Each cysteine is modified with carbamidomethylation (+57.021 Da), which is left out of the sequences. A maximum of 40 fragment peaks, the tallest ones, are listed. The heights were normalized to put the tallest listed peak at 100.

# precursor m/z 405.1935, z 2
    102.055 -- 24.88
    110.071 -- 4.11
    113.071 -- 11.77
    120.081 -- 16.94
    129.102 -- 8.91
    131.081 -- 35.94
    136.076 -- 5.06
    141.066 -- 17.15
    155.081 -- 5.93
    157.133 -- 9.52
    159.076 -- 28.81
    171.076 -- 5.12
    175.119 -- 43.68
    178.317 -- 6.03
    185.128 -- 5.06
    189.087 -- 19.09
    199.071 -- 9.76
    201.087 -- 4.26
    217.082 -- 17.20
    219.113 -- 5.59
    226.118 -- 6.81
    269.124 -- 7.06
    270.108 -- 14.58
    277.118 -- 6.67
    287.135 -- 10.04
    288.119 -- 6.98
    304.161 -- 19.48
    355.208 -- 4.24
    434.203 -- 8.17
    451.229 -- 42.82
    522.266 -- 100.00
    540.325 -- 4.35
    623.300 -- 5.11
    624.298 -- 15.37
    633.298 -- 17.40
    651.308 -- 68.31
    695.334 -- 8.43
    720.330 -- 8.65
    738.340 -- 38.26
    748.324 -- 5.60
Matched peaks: 175.119 = y1 | 304.161 = y2 | 451.229 = y3 | 522.266 = y4 | 651.308 = y5 | 738.340 = y6 | 159.076 = b2 | 288.119 = b3 | 287.135 = y2-NH3 | 434.203 = y3-NH3 | 633.298 = y5-H2O | 720.330 = y6-H2O | 141.066 = b2-H2O | 270.108 = b3-H2O | 131.081 = a2 | 189.087 = int. SE-CO | 199.071 = int. SE-H2O | 201.087 = int. EA | 217.082 = int. SE | 219.113 = int. AF | 277.118 = int. FE | 102.055 = immonium E | 120.081 = immonium F
Rank 1: ASEAFER
Assignment confidence: firm
Modified residues: none
Mass error: +1.1 ppm
Explained intensity: 83%
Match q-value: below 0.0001
Order not shown by the fragments: none

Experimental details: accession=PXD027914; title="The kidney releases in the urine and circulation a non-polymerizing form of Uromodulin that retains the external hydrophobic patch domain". Immunoprecipitation with anti-THP+EHP antibody; urea denaturation, TCEP reduction, chloroacetamide alkylation, PNGase F deglycosylation, trypsin/LysC or chymotrypsin digestion, C18 cleanup; Orbitrap Fusion Lumos (CID or EThcD) or Exploris 480 with FAIMS. The sample: organism: Homo sapiens; method: Orbitrap Fusion Lumos, trypsin digest, EThcD. Peptides were produced with trypsin as the protease. Fragmentation by HCD.